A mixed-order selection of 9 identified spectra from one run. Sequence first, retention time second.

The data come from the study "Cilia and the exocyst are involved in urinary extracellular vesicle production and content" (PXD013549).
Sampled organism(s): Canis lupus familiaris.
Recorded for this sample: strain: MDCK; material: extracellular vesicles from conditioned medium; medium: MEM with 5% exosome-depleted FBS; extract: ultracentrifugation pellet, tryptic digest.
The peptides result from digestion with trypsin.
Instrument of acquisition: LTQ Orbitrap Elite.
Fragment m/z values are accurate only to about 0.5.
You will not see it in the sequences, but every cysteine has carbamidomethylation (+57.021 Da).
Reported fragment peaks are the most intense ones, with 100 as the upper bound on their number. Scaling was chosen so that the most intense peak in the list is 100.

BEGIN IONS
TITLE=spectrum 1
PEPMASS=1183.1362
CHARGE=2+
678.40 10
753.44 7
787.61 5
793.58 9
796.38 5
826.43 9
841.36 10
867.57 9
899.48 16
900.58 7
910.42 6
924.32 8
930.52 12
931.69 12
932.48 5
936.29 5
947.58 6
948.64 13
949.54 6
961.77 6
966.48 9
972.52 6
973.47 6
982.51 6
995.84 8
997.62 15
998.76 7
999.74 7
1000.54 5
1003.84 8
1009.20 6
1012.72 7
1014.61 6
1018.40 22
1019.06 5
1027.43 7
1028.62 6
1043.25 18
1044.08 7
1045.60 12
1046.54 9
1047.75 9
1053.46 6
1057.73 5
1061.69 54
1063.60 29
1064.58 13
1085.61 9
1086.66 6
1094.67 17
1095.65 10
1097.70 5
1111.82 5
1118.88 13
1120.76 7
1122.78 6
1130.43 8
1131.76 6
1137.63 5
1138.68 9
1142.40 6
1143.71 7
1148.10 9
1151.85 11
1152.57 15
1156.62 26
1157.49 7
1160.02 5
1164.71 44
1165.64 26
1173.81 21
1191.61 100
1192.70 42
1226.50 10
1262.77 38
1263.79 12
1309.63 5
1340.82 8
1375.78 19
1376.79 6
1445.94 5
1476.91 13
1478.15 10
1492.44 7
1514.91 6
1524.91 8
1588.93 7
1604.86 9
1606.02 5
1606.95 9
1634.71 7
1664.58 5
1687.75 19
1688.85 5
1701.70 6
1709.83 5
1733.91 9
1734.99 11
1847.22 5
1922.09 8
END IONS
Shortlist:
1. IEEFLEQTLAPPRYPHLSPK 0.99
Fragment matches: {"678.40": "y(6)+", "841.36": "y(7)+", "997.62": "y(8)+", "1094.67": "y(9)+", "1191.61": "y(10)+", "1262.77": "y(11)+", "1375.78": "y(12)+", "1476.91": "y(13)+", "1604.86": "y(14)+", "1733.91": "y(15)+", "867.57": "y(15)++", "1847.22": "y(16)+", "1524.91": "b(13)+", "1922.09": "b(16)+", "1061.69": "b(18)++", "972.52": "b(8)-H2O+", "1085.61": "b(9)-H2O+", "1156.62": "b(10)-H2O+", "998.76": "y(8)+ 13C", "1095.65": "y(9)+ 13C", "1157.49": "b(10)-H2O+ 13C", "1192.70": "y(10)+ 13C", "1263.79": "y(11)+ 13C", "1376.79": "y(12)+ 13C", "1606.02": "y(14)+ 13C", "1734.99": "y(15)+ 13C"}
tR = 108.0 min

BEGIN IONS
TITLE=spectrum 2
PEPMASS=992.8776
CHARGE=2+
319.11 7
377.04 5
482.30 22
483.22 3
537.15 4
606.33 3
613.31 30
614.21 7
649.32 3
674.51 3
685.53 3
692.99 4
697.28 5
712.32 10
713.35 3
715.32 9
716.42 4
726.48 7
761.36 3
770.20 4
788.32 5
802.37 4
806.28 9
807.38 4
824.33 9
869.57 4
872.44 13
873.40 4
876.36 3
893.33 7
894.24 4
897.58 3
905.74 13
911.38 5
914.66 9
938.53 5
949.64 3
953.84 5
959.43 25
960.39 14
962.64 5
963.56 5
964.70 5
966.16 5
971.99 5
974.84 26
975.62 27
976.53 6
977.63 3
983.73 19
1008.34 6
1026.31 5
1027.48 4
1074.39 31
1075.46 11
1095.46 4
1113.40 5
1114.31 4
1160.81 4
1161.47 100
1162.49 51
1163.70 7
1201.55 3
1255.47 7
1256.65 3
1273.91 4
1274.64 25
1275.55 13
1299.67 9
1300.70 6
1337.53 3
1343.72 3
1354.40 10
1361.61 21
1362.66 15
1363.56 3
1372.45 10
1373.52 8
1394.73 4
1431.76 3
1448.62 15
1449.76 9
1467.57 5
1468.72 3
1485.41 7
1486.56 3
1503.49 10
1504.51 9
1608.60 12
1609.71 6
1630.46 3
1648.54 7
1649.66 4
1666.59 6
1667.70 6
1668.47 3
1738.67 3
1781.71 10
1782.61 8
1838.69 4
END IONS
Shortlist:
1. SCECSSLSDSCVMYDGK 0.99
Fragment matches: {"319.11": "y(3)+", "482.30": "y(4)+", "613.31": "y(5)+", "712.32": "y(6)+", "872.44": "y(7)+", "959.43": "y(8)+", "1074.39": "y(9)+", "1161.47": "y(10)+", "1274.64": "y(11)+", "1361.61": "y(12)+", "1448.62": "y(13)+", "1608.60": "y(14)+", "377.04": "b(3)+", "537.15": "b(4)+", "824.33": "b(7)+", "911.38": "b(8)+", "1026.31": "b(9)+", "1113.40": "b(10)+", "1372.45": "b(12)+", "1503.49": "b(13)+", "1666.59": "b(14)+", "1781.71": "b(15)+", "1838.69": "b(16)+", "606.33": "b(5)-H2O+", "806.28": "b(7)-H2O+", "893.33": "b(8)-H2O+", "1008.34": "b(9)-H2O+", "1095.46": "b(10)-H2O+", "1255.47": "b(11)-H2O+", "1354.40": "b(12)-H2O+", "1648.54": "b(14)-H2O+", "983.73": "precursor-H2O++", "483.22": "y(4)+ 13C", "614.21": "y(5)+ 13C", "713.35": "y(6)+ 13C", "807.38": "b(7)-H2O+ 13C", "873.40": "y(7)+ 13C", "894.24": "b(8)-H2O+ 13C", "960.39": "y(8)+ 13C", "1027.48": "b(9)+ 13C", "1075.46": "y(9)+ 13C", "1114.31": "b(10)+ 13C", "1162.49": "y(10)+ 13C", "1275.55": "y(11)+ 13C", "1362.66": "y(12)+ 13C", "1373.52": "b(12)+ 13C", "1449.76": "y(13)+ 13C", "1504.51": "b(13)+ 13C", "1609.71": "y(14)+ 13C", "1649.66": "b(14)-H2O+ 13C", "1667.70": "b(14)+ 13C", "1782.61": "b(15)+ 13C"}
tR = 69.0 min

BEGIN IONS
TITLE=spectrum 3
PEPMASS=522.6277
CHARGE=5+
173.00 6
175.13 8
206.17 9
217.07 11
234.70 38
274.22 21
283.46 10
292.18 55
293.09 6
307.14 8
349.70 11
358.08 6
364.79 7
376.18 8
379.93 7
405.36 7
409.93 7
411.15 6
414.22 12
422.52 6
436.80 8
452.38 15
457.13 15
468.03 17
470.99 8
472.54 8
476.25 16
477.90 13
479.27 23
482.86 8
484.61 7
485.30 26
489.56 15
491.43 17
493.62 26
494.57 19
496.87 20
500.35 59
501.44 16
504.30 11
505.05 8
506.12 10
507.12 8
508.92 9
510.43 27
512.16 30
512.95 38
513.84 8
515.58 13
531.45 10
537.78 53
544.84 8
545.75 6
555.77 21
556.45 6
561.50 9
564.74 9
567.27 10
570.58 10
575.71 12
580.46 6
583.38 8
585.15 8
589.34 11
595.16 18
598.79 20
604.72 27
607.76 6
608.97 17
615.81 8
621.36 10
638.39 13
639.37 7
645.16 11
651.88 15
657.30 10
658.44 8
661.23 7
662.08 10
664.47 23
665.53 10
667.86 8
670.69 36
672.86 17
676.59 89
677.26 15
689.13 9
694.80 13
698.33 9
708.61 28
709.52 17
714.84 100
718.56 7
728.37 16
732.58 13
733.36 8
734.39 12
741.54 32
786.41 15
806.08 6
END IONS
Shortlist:
1. ERELEECQRNHEGDEDDGHVR 0.99
Fragment matches: {"175.13": "y(1)+", "274.22": "y(2)+", "234.70": "y(4)++", "583.38": "y(5)+", "292.18": "y(5)++", "698.33": "y(6)+", "564.74": "y(10)++", "512.95": "y(13)+++", "657.30": "b(5)+", "786.41": "b(6)+", "615.81": "b(9)++", "672.86": "b(10)++", "741.54": "b(11)++", "806.08": "b(12)++", "676.59": "b(16)+++", "714.84": "b(17)+++", "500.35": "y(9)++ or a(4)+", "537.78": "b(8)++ or b(12)+++"}
tR = 32.0 min

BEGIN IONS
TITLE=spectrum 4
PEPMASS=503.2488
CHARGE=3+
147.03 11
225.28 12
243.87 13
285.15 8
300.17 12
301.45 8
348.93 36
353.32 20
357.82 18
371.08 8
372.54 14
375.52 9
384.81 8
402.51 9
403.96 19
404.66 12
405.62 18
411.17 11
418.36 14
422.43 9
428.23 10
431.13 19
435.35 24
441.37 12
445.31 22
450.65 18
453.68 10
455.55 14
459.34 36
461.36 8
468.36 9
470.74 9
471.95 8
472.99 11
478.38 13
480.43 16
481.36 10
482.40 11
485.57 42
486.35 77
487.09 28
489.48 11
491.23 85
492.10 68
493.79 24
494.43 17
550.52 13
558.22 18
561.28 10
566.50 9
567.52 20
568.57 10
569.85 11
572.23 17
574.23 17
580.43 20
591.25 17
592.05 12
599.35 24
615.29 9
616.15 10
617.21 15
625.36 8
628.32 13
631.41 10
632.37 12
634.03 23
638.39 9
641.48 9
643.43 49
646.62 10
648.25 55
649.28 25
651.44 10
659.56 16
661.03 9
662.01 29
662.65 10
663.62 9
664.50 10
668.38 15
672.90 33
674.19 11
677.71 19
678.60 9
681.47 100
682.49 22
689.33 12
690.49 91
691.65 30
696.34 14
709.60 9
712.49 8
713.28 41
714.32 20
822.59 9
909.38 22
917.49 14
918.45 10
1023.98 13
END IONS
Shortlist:
1. KGANGYGFNLHSDK 0.99
Fragment matches: {"147.03": "y(1)+", "348.93": "y(3)+", "486.35": "y(4)+", "599.35": "y(5)+", "713.28": "y(6)+", "917.49": "y(8)+", "459.34": "y(8)++", "662.01": "y(12)++", "690.49": "y(13)++", "371.08": "b(4)+", "428.23": "b(5)+", "591.25": "b(6)+", "648.25": "b(7)+", "909.38": "b(9)+", "580.43": "b(11)++", "681.47": "b(13)++", "649.28": "b(7)+ 13C", "714.32": "y(6)+ 13C", "918.45": "y(8)+ 13C"}
tR = 49.5 min

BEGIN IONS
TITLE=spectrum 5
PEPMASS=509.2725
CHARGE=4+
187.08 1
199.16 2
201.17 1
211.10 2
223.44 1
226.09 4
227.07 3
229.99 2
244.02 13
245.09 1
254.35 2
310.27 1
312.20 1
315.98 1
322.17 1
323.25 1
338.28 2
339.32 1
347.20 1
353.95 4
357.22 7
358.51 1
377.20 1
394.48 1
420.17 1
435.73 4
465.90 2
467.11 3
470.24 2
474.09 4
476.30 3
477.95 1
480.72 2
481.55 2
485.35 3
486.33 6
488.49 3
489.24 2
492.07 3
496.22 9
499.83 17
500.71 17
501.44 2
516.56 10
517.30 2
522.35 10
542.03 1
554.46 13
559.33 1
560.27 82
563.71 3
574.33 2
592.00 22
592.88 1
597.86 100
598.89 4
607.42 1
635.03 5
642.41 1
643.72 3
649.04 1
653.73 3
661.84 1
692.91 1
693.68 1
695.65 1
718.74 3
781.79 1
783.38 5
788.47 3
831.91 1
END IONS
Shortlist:
1. DQLIQNLLKEDHTPQNK 0.99
Fragment matches: {"486.33": "y(4)+", "522.35": "y(13)+++", "560.27": "y(14)+++", "597.86": "y(15)+++", "357.22": "b(3)+", "226.09": "b(2)-H2O+", "592.00": "b(15)+++ or y(15)-H2O+++"}
tR = 94.5 min

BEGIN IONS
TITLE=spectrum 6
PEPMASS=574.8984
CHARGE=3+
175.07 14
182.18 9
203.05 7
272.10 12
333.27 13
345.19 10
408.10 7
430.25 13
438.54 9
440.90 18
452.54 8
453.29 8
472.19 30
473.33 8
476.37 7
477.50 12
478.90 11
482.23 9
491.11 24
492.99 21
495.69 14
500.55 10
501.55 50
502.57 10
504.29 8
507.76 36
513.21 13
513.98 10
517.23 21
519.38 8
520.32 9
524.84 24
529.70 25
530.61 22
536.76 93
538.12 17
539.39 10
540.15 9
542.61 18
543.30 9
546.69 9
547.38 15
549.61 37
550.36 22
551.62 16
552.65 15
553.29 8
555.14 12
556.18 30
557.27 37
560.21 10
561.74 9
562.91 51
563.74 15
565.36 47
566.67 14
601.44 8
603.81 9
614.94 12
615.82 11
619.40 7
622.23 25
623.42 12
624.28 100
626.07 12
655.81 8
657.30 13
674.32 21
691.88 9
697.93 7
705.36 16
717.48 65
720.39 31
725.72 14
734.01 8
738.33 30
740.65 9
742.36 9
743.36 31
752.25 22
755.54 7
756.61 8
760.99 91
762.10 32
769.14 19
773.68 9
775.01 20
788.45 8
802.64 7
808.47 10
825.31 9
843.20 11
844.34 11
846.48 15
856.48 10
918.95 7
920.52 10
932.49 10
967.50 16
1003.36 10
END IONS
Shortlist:
1. DSSWHETCFTCHR 0.99
Fragment matches: {"472.19": "y(3)+", "720.39": "y(5)+", "440.90": "y(6)++", "491.11": "y(7)++", "624.28": "y(9)++", "717.48": "y(10)++", "760.99": "y(11)++", "507.76": "y(11)+++", "536.76": "y(12)+++", "203.05": "b(2)+", "476.37": "b(4)+", "742.36": "b(6)+", "843.20": "b(7)+", "1003.36": "b(8)+", "775.01": "b(12)++", "272.10": "b(3)-H2O+", "175.07": "y(1)+ or a(2)+", "556.18": "y(4)-NH3+ or y(8)++", "473.33": "y(3)+ 13C"}
tR = 54.5 min

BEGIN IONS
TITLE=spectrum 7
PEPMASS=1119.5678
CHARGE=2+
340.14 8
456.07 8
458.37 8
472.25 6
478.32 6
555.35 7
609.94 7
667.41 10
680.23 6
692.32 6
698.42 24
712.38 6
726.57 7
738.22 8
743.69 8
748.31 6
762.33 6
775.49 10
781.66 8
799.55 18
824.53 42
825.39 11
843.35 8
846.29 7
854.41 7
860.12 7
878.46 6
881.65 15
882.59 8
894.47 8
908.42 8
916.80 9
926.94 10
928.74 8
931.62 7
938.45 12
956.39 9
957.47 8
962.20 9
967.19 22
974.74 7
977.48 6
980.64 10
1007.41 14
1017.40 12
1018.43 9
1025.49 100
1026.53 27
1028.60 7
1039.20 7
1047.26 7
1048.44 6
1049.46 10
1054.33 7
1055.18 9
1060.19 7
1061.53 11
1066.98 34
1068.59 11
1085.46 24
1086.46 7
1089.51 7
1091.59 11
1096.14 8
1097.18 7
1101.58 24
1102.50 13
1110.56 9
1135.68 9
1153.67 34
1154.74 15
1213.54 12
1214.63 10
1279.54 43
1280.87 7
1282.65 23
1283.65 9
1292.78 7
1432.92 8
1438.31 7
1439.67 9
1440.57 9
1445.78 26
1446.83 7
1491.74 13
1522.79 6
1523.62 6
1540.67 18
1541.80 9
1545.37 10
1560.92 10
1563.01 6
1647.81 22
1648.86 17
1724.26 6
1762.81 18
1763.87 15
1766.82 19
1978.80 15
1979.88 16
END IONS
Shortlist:
1. GFTGIDSDYEKPETPELVLK 0.99
Fragment matches: {"472.25": "y(4)+", "698.42": "y(6)+", "799.55": "y(7)+", "1025.49": "y(9)+", "1153.67": "y(10)+", "1282.65": "y(11)+", "1445.78": "y(12)+", "1560.92": "y(13)+", "1647.81": "y(14)+", "824.53": "y(14)++", "1762.81": "y(15)+", "967.19": "y(17)++", "1017.40": "y(18)++", "956.39": "b(9)+", "1085.46": "b(10)+", "1213.54": "b(11)+", "1439.67": "b(13)+", "1540.67": "b(14)+", "1766.82": "b(16)+", "1978.80": "b(18)+", "1135.68": "y(10)-H2O+", "1522.79": "b(14)-H2O+", "1523.62": "b(14)-NH3+", "938.45": "b(9)-H2O+ or y(16)++", "1110.56": "precursor-H2O++", "1026.53": "y(9)+ 13C", "1086.46": "b(10)+ 13C", "1154.74": "y(10)+ 13C", "1214.63": "b(11)+ 13C", "1283.65": "y(11)+ 13C", "1440.57": "b(13)+ 13C", "1446.83": "y(12)+ 13C", "1541.80": "b(14)+ 13C", "1648.86": "y(14)+ 13C", "1763.87": "y(15)+ 13C", "1979.88": "b(18)+ 13C"}
tR = 105.8 min

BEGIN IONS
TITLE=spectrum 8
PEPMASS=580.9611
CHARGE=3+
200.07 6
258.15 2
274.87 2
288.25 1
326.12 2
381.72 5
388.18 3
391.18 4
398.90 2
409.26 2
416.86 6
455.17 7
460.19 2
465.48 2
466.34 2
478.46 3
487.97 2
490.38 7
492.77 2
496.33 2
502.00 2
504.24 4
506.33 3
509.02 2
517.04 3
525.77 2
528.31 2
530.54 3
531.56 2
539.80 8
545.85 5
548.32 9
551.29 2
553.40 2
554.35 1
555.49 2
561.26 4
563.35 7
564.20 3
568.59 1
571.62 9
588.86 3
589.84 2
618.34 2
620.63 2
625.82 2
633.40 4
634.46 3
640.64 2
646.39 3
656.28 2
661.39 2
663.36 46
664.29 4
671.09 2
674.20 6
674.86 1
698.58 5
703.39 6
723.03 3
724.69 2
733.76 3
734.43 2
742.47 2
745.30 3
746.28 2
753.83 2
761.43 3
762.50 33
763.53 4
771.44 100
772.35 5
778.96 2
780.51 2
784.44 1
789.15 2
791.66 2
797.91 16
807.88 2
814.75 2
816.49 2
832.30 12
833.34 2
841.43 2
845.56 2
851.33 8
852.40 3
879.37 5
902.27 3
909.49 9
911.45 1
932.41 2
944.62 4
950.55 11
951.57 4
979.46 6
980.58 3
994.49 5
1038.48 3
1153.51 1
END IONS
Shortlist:
1. AKPPPPDEFVDCLQK 0.99
Fragment matches: {"388.18": "y(3)+", "548.32": "y(4)+", "663.36": "y(5)+", "762.50": "y(6)+", "909.49": "y(7)+", "1038.48": "y(8)+", "1153.51": "y(9)+", "625.82": "y(10)++", "723.03": "y(12)++", "771.44": "y(13)++", "200.07": "b(2)+", "703.39": "b(7)+", "832.30": "b(8)+", "416.86": "b(8)++", "979.46": "b(9)+", "490.38": "b(9)++", "539.80": "b(10)++", "797.91": "b(14)++", "258.15": "y(2)-NH3+", "664.29": "y(5)+ 13C", "763.53": "y(6)+ 13C", "833.34": "b(8)+ 13C", "980.58": "b(9)+ 13C"}
tR = 81.3 min

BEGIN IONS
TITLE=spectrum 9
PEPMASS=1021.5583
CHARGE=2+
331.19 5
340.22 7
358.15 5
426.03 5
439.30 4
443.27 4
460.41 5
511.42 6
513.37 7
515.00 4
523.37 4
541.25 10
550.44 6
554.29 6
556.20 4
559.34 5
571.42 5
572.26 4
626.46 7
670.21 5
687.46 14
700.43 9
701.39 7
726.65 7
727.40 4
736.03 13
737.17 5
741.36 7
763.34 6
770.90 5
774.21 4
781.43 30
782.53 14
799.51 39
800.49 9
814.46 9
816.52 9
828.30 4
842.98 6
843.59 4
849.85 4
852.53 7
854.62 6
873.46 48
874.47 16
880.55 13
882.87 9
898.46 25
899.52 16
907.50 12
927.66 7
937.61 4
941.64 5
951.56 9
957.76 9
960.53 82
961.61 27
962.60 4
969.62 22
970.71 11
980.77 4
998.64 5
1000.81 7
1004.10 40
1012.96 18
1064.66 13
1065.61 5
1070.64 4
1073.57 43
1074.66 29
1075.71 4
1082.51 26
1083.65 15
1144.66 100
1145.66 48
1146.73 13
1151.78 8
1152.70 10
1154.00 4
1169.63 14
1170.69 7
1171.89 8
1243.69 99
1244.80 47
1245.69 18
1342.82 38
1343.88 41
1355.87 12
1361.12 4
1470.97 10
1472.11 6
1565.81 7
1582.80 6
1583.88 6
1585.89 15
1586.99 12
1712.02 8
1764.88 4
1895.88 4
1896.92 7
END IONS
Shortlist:
1. EVEVDKVVALSGEQVEAIK 0.99
Fragment matches: {"331.19": "y(3)+", "460.41": "y(4)+", "559.34": "y(5)+", "687.46": "y(6)+", "816.52": "y(7)+", "873.46": "y(8)+", "960.53": "y(9)+", "1073.57": "y(10)+", "1144.66": "y(11)+", "1243.69": "y(12)+", "1342.82": "y(13)+", "1470.97": "y(14)+", "736.03": "y(14)++", "1585.89": "y(15)+", "842.98": "y(16)++", "907.50": "y(17)++", "358.15": "b(3)+", "572.26": "b(5)+", "700.43": "b(6)+", "799.51": "b(7)+", "898.46": "b(8)+", "969.62": "b(9)+", "1082.51": "b(10)+", "1169.63": "b(11)+", "1355.87": "b(13)+", "1582.80": "b(15)+", "1712.02": "b(16)+", "443.27": "y(4)-NH3+", "340.22": "b(3)-H2O+", "439.30": "b(4)-H2O+", "554.29": "b(5)-H2O+", "781.43": "b(7)-H2O+", "880.55": "b(8)-H2O+", "951.56": "b(9)-H2O+", "1064.66": "b(10)-H2O+", "1151.78": "b(11)-H2O+", "1152.70": "b(11)-NH3+", "1565.81": "b(15)-NH3+", "1764.88": "b(17)-H2O+", "941.64": "a(9)+", "782.53": "b(7)-H2O+ 13C", "800.49": "b(7)+ 13C", "874.47": "y(8)+ 13C", "899.52": "b(8)+ 13C", "961.61": "y(9)+ 13C", "970.71": "b(9)+ 13C", "1074.66": "y(10)+ 13C", "1083.65": "b(10)+ 13C", "1145.66": "y(11)+ 13C", "1170.69": "b(11)+ 13C", "1244.80": "y(12)+ 13C", "1472.11": "y(14)+ 13C", "1583.88": "b(15)+ 13C", "1586.99": "y(15)+ 13C"}
tR = 107.0 min